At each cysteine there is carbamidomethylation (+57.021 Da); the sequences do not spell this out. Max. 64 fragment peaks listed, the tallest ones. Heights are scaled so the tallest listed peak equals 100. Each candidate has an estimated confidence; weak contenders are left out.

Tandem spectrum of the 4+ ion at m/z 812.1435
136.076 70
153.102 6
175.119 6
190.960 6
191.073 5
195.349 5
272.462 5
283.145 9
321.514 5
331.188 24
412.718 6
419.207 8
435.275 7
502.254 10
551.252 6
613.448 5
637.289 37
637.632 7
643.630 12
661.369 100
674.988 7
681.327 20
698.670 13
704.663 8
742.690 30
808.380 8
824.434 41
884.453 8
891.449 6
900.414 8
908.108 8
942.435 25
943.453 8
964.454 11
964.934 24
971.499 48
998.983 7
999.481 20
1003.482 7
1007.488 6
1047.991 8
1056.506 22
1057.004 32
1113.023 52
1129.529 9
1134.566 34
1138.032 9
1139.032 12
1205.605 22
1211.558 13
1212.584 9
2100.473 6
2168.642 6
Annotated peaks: [(136.076, "immonium Y"), (175.119, "y(1)"), (331.188, "y(5)²⁺"), (412.718, "y(6)²⁺"), (419.207, "b(4)-H2O"), (435.275, "y(3)"), (502.254, "b(9)-H2O²⁺"), (661.369, "y(5)"), (704.663, "b(19)³⁺"), (824.434, "y(6)"), (942.435, "y(15)²⁺"), (971.499, "y(7)"), (998.983, "y(16)²⁺"), (1047.991, "b(19)-NH3²⁺"), (1056.506, "b(19)²⁺"), (1057.004, "b(19)²⁺ 13C"), (1113.023, "y(18)²⁺"), (1129.529, "b(20)-NH3²⁺"), (1134.566, "y(8)"), (1138.032, "b(20)²⁺"), (1205.605, "y(9)"), (1211.558, "b(21)²⁺")]
Likeliest peptide: EGIHAQQKEPMIGVNQELAYFYPELFR + a calcium ion in place of two protons (+37.947 Da) (site open)
Probability: 40%
Observed mass: 3244.545 Da

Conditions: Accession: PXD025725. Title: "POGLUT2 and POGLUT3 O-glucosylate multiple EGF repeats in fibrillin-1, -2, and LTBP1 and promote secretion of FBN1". Taxonomy: Homo sapiens. Purified proteins reduced (TCEP/urea), alkylated with iodoacetamide, trypsin digested, ZipTip C18 desalted; nano-LC on EasySpray PepMap C18, 30 min gradient, Q Exactive positive mode, top-10 HCD DDA. Recorded for this sample: strain: HEK293T; material: recombinant protein purified from conditioned medium; genotype: wild type; protein: FBN2 C-terminal fragment. The peptides result from digestion with trypsin. Tandem mass spectra were obtained on Q Exactive by means of HCD fragmentation.